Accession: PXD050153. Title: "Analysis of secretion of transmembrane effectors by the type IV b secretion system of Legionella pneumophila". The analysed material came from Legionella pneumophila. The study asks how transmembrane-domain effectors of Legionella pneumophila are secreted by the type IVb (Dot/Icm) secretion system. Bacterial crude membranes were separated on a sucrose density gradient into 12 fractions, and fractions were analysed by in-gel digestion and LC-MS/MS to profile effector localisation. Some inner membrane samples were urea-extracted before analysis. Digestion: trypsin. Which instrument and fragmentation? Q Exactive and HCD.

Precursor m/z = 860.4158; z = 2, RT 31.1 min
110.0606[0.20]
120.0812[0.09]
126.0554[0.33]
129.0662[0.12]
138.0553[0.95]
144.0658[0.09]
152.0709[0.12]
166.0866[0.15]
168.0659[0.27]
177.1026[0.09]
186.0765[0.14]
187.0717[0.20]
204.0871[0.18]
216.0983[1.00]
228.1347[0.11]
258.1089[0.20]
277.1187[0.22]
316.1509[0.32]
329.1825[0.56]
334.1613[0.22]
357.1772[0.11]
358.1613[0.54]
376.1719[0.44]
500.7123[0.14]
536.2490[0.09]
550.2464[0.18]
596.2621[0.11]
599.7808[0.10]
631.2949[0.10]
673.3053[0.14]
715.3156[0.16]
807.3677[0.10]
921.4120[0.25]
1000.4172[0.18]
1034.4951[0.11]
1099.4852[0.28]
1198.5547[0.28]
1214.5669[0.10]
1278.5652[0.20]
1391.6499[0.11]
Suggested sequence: TNIIDQ(+0.98)INAEQM(+15.99)QGK
Chance of being right: 90%
PTMs: deamidation on Q6 and oxidation on M12
Cleavages seen: 6 of 14
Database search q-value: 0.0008
Organism: Legionella pneumophila
Residues the ladder does not order: T1-N2, D5-Q6, A9-K15
Peak labels:
110.0606[0.20] (?)
120.0812[0.09] (?)
126.0554[0.33] (?)
129.0662[0.12] (?)
138.0553[0.95] (?)
144.0658[0.09] (?)
152.0709[0.12] (?)
166.0866[0.15] (?)
168.0659[0.27] (?)
177.1026[0.09] (?)
186.0765[0.14] (?)
187.0717[0.20] (?)
204.0871[0.18] (?)
216.0983[1.00] (b2)
228.1347[0.11] (?)
258.1089[0.20] (?)
277.1187[0.22] (?)
316.1509[0.32] (?)
329.1825[0.56] (b3)
334.1613[0.22] (?)
357.1772[0.11] (internal-Q(+0.98)IN)
358.1613[0.54] (internal-IDQ(+0.98))
376.1719[0.44] (?)
500.7123[0.14] (?)
536.2490[0.09] (?)
550.2464[0.18] (?)
596.2621[0.11] (?)
599.7808[0.10] (?)
631.2949[0.10] (?)
673.3053[0.14] (?)
715.3156[0.16] (?)
807.3677[0.10] (y7)
921.4120[0.25] (y8)
1000.4172[0.18] (?)
1034.4951[0.11] (y9)
1099.4852[0.28] (?)
1198.5547[0.28] (?)
1214.5669[0.10] (y11-CH4SO)
1278.5652[0.20] (y11)
1391.6499[0.11] (y12)